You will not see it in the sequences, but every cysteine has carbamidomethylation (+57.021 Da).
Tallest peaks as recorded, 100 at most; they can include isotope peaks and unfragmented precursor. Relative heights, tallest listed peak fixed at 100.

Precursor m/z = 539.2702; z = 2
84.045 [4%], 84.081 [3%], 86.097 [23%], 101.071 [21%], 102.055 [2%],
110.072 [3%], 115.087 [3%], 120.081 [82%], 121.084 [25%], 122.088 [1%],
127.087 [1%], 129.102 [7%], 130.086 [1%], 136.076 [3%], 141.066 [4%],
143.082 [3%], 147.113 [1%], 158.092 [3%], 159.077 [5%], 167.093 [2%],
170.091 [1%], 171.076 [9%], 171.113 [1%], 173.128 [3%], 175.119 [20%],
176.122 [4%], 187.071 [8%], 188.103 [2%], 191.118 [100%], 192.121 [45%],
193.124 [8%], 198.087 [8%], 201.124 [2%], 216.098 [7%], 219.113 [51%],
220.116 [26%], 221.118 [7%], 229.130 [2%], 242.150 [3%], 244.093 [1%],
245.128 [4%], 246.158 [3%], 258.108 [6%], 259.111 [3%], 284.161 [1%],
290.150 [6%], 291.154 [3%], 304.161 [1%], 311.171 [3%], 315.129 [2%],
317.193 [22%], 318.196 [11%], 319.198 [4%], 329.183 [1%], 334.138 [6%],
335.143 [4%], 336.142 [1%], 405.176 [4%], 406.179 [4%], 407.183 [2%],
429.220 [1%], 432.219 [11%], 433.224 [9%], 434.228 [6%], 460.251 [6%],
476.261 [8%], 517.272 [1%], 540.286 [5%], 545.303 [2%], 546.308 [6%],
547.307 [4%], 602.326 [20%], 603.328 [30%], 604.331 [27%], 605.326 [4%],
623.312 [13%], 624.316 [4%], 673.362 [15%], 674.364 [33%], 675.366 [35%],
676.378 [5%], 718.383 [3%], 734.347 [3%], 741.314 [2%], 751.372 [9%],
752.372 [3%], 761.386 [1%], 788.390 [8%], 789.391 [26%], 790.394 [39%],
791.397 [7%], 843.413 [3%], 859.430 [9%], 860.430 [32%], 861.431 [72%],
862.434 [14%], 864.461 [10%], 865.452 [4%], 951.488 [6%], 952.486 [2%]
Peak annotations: 175.12 (y1), 246.16 (y2), 317.19 (y3), 432.22 (y4), 545.30 (y5), 602.33 (y6), 673.36 (y7), 788.39 (y8), 859.43 (y9), 219.11 (b2), 290.15 (b3), 405.18 (b4), 158.09 (y1-NH3), 229.13 (y2-NH3), 191.12 (a2), 115.09 (int. AA-CO), 143.08 (int. AA), 159.08 (int. AD-CO), 171.11 (int. GI), 187.07 (int. AD), 242.15 (int. AGI), 244.09 (int. DAG), 258.11 (int. ADA), 315.13 (int. ADAG), 334.14 (int. FAD), 86.10 (immonium L/I), 120.08 (immonium F), 176.12 (y1 iso1), 259.11 (int. ADA iso1)
Call: AFADAGIDAAR (99%)
Molecular formula: C46H72N14O16
Calculated mass: 1076.5251 Da
Explained intensity: 39%
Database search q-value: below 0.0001
Source protein: Glucose-6-phosphate isomerase (RAM_14265, A0A9R0NVF2)
Position in protein: 156-166
Measured neutral mass: 1076.526 Da
Order taken from the database: A1-F2

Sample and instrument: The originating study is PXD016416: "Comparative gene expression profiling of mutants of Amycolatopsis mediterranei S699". The sample is from Amycolatopsis mediterranei S699. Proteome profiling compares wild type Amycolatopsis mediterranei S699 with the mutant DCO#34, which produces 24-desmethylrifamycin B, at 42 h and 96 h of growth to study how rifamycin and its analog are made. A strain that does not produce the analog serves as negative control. Experimental condition: material: cells. Proteolysis: trypsin. The mass spectrometer used for acquisition was Q Exactive.